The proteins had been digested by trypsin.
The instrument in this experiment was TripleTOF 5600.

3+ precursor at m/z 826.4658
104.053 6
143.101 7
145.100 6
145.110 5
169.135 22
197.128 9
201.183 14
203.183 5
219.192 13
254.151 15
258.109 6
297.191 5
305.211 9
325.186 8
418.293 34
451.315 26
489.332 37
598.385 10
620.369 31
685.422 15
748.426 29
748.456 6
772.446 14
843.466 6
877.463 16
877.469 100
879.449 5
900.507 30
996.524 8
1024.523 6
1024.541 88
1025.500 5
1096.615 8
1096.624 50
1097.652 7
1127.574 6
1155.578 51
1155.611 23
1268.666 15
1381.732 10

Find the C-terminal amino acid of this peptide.
Lysine (K)

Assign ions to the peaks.
451.32,y1 +K[iTRAQ8plex]
598.39,y2 +F
685.42,y3 +S
772.45,y4 +S
900.51,y6 +GA
1096.62,y8 +PV
418.29,b1 +[iTRAQ8plex]-L
489.33,b2 +A
620.37,b3 +M
748.43,b4 +Q
877.47,b5 +E
1024.54,b6 +F
1155.58,b7 +M
1268.67,b8 +I
1381.73,b9 +L
169.14,int PV-CO
197.13,int PV
254.15,int PVG
258.11,int QE
325.19,int PVGA
104.05,M immonium
305.21,intact tag

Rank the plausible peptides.
[iTRAQ8plex]-LAMQEFMILPVGASSFK[iTRAQ8plex]
Confidence in the match: confident

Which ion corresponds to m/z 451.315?
It is y1 at m/z 451.315: the last residue (K), charge 1+.

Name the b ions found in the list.
b1, b2, b3, b4, b5, b6, b7, b8 and b9.

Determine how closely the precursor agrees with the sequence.
Taking 826.4634 as the calculated m/z, the error equals +2.9 ppm.